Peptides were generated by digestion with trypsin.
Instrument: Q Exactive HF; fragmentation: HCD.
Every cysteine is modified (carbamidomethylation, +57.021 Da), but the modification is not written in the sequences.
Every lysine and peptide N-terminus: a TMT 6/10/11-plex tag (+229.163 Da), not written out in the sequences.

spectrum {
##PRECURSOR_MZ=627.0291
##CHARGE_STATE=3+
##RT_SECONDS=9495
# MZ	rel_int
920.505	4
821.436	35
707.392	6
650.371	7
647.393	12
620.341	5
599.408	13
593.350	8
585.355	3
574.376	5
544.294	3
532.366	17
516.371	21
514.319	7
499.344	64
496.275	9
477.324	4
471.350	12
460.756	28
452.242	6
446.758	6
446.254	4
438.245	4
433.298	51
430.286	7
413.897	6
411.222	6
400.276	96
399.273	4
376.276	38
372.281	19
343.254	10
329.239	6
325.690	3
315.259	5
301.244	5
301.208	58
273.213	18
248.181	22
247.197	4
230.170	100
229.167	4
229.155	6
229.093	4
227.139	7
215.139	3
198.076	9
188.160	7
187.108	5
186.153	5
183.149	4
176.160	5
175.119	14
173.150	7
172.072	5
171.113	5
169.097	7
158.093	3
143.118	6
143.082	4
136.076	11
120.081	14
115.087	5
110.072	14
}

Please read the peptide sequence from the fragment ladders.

The precursor m/z of 627.0291 at charge 3+ translates to a neutral mass of 1878.065 Da.

y ladder as read from the C-terminus, with water plus a proton (19.018) as the base:
y1 376.276: +357.258 = K(+229.16)
y2 433.298: +57.022 = G
y3 532.366: +99.068 = V
y4 647.393: +115.027 = D
From the last y ion to the intact peptide (MH+): 1231.68 = a stretch that the mass alone does not identify

Here is the b series, read from the N-terminus and starting from a proton (1.007):
b1 343.254: +342.247 = L/I with the terminal +229.16
b2 430.286: +87.032 = S
b3 593.350: +163.064 = Y
b4 650.371: +57.021 = G
b5 707.392: +57.021 = G
b6 821.436: +114.044 = N
b7 920.505: +99.069 = V

Between the cleavages of b 920.505 and y 647.393, by the precursor mass: 312.18 = a stretch that the mass alone does not identify

These singly charged ions give only part of the sequence: LSYGGNV[312.18]DVGK. Read L as L or I.

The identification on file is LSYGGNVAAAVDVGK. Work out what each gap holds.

312.18 = AAAV (calculated 312.180)
Peptide mass: 1878.062 Da (calculated).

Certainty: confident
Assigned peaks:
ion	m/z
Imm-Y	136.076
int GGN	229.093
whole tag	230.170
a1	315.259
b1	343.254
y1	376.276
b2	430.286
y2	433.298
y3	532.366
b3	593.350
y4	647.393
b4	650.371
b5	707.392
b6	821.436
b7	920.505